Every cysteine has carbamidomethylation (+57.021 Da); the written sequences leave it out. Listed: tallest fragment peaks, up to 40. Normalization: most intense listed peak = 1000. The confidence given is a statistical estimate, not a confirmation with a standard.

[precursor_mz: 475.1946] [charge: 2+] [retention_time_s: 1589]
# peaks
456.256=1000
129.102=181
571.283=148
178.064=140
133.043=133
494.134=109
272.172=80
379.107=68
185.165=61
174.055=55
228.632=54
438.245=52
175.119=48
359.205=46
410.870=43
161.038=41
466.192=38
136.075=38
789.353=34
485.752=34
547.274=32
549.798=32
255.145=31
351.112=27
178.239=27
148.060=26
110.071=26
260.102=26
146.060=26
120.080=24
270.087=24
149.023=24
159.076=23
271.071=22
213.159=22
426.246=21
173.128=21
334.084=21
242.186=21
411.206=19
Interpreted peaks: 175.119 is y1 +R, 272.172 is y2 +P, 359.205 is y3 +S, 456.256 is y4 +P, 228.632 is y4^2, 571.283 is y5 +D, 789.353 is y6 +W(+31.99), 379.107 is b2 +CW(+31.99), 494.134 is b3 +D, 255.145 is y2-NH3, 438.245 is y4-H2O, 133.043 is a1, 351.112 is a2, 466.192 is precursor-H2O^2
Candidates, best first:
1) CW(+31.99)DPSPR (90%)
Modified residues: dioxidation on W2
Chemical formula: C39H56N12O14S
Calculated monoisotopic mass: 948.3760 Da
Precursor error: -1.4 ppm
Bonds covered: 6 of 6
Source protein: Segment polarity protein dishevelled homolog DVL-3 (DVL3, Q92997)
Protein's organism: Homo sapiens

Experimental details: The biological material was derived from Homo sapiens. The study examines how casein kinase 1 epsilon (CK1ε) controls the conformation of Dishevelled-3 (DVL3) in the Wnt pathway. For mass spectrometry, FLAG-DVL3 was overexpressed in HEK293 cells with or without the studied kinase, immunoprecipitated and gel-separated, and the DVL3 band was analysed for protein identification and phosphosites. Sample details: strain: HEK293; material: immunoprecipitated FLAG-DVL3 gel band from cells; genotype: FLAG-DVL3 overexpression; extract: TiO2 phosphopeptide enrichment; method: nanoLC-MS/MS DDA HCD, 65 min gradient. The digesting enzyme was trypsin. Fragmentation used: HCD.